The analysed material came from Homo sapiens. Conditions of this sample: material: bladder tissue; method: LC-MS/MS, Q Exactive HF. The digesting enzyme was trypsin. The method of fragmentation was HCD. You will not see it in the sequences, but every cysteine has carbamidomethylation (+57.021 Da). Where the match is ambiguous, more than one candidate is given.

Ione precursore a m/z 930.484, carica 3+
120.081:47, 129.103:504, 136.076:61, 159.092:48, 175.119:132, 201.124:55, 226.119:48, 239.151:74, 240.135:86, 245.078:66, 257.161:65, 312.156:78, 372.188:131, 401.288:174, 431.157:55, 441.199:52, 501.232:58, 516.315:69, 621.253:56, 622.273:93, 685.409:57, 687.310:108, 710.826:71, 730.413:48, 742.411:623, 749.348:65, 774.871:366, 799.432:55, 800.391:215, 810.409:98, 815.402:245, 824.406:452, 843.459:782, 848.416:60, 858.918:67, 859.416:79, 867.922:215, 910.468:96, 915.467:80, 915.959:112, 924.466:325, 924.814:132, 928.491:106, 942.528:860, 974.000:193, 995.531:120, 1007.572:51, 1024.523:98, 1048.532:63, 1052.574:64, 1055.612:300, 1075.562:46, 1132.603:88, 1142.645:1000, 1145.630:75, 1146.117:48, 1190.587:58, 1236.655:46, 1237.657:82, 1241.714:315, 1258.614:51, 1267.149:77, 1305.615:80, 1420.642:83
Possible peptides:
#1 KQDEWIKFDDDKVSIVTPEDILR, probability 0.99
Monoisotopic mass: 2788.4283 Da | Explained intensity: 82% | Species: Homo sapiens | Precursor neutral mass: 2788.430 Da | Residues whose order the peaks leave open: K1-Q2, P18-E19
Marked peaks: {"imm. F": 120.081, "imm. W": 159.092, "y1": 175.119, "int SI": 201.124, "b2-H2O": 239.151, "b2-NH3": 240.135, "int DE": 245.078, "b2": 257.161, "b3": 372.188, "y3": 401.288, "int DEW": 431.157, "b4": 501.232, "y4": 516.315, "y12 2+": 685.409, "b5": 687.310, "b11 2+": 710.826, "y6": 742.411, "b12 2+": 774.871, "b6": 800.391, "b13-H2O 2+": 815.402, "b13 2+": 824.406, "y7": 843.459, "b14-H2O 2+": 858.918, "b14-NH3 2+": 859.416, "b14 2+": 867.922, "b15-H2O 2+": 915.467, "b15-NH3 2+": 915.959, "b15 2+": 924.466, "precursor-NH3 3+": 924.814, "b7": 928.491, "y8": 942.528, "b16 2+": 974.000, "y17 2+": 995.531, "b17 2+": 1024.523, "y9": 1055.612, "b8": 1075.562, "y10": 1142.645, "b9": 1190.587, "y11": 1241.714, "y21 2+": 1267.149, "b10": 1305.615, "b11": 1420.642}